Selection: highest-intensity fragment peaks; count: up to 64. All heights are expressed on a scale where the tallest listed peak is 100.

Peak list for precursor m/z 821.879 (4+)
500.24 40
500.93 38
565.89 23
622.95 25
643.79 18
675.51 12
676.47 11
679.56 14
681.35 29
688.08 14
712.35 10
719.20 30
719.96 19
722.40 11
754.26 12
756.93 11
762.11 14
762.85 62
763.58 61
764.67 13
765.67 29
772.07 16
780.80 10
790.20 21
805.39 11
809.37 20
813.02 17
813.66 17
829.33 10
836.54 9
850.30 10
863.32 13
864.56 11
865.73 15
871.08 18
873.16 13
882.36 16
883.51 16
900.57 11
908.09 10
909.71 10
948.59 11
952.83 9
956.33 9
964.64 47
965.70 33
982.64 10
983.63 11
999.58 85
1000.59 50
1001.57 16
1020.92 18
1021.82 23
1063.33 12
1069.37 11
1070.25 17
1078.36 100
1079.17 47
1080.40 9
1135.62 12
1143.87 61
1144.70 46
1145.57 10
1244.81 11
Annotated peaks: y8++ (500.24); y10++ (622.95); b13++ (762.11); b7 (805.39); b15++ (908.09); b16++ (964.64); y8 (999.58); y8 iso1 (1000.59); b17++ (1020.92); b18++ (1078.36); b19++ (1143.87)
Assignment: ADN[+0.9840]NFNKEQQNAFYEILNMPNLNEEQR (unlikely, 20%); ADNN[+0.9840]FNKEQQNAFYEILNMPNLNEEQR (unlikely, 20%); ADNNFN[+0.9840]KEQQNAFYEILNMPNLNEEQR (unlikely, 20%); ADNNFNKEQQN[+0.9840]AFYEILNMPNLNEEQR (unlikely, 15%)
The site of the modification is ambiguous.

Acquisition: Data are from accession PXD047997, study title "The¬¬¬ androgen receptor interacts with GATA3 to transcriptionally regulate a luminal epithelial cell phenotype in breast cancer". Taxonomy: Homo sapiens. Experimental condition: material: breast cancer cell line chromatin; extract: chromatin immunoprecipitation (RIME). Proteins were proteolysed with trypsin. Instrument: LTQ Orbitrap Velos (fragmentation by CID). The fragment scans are low resolution (about ±0.5 m/z).